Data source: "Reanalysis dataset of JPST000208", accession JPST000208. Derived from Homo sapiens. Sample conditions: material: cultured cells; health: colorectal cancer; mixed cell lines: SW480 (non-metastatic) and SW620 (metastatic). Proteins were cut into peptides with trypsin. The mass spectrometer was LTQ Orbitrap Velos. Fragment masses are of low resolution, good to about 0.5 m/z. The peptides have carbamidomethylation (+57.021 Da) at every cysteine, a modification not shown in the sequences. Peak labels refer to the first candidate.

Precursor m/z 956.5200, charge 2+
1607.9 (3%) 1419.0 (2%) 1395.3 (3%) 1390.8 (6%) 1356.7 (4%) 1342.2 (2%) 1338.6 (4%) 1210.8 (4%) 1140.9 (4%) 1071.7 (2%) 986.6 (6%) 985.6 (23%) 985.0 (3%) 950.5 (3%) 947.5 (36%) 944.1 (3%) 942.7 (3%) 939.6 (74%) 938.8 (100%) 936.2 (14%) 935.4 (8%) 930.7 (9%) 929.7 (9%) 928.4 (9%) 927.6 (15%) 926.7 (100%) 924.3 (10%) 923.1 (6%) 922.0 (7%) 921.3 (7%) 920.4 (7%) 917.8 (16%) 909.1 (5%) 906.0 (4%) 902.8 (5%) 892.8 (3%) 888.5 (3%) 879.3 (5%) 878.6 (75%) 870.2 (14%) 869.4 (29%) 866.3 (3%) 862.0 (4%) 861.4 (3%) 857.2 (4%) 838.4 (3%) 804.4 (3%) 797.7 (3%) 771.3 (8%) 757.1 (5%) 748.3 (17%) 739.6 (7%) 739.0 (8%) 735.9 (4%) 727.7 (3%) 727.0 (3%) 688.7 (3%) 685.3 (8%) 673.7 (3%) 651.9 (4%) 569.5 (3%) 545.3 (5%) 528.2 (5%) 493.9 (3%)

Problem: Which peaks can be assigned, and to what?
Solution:
y4 545.3
y11 1356.7
y12 2+ +R 757.1
b6 685.3
b9 +NAD 985.6
b15 2+ 869.4
y10-NH3 1210.8
b14-NH3 1607.9
a7 771.3
prec-H2O 2+ 947.5
b9 M+1 986.6

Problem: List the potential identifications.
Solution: AKAERENADIIREQIR (confidence 99%)

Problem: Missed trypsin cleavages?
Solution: 3, after K2, R5 and R12.

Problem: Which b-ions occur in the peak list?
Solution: b6, b9 and b15.

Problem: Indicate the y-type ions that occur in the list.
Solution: y4, y11 and y12.